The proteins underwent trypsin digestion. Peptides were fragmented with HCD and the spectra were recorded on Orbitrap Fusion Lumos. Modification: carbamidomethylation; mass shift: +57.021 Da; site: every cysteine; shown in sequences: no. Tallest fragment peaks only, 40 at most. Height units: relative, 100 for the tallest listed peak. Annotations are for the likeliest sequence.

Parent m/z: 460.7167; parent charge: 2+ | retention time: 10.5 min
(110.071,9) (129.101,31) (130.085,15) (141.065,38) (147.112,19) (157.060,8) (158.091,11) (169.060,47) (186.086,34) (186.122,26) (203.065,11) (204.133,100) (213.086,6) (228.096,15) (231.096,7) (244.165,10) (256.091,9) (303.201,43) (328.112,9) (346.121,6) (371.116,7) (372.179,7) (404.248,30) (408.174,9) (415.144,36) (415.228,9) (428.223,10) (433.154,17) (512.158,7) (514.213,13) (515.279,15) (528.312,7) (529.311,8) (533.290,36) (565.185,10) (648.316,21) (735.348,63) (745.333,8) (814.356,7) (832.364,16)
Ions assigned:
  147.112 y_1
  204.133 y_2
  303.201 y_3
  404.248 y_4
  533.290 y_5
  648.316 y_6
  735.348 y_7
  186.086 b_2
  129.101 y_1-H2O
  130.085 y_1-NH3
  186.122 y_2-H2O
  515.279 y_5-H2O
  832.364 y_8-NH3
  169.060 b_2-NH3
  256.091 b_3-NH3
  371.116 b_4-NH3
  158.091 a_2
  203.065 internal-SD
  213.086 internal-ET-H2O
  231.096 internal-ET
  328.112 internal-DET-H2O
  346.121 internal-DET
  433.154 internal-SDET
Proposed peptide: ANSDETVGK
Confidence in the match: 99%
Runners-up: nothing close
Precursor error: -6.3 ppm | Explained intensity: 73% | Cleavages seen: 7 of 8 | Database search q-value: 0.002 | Measured neutral mass: 919.419 Da | Peptide ends: one end was not made by the enzyme | Residues whose order the peaks leave open: A1-N2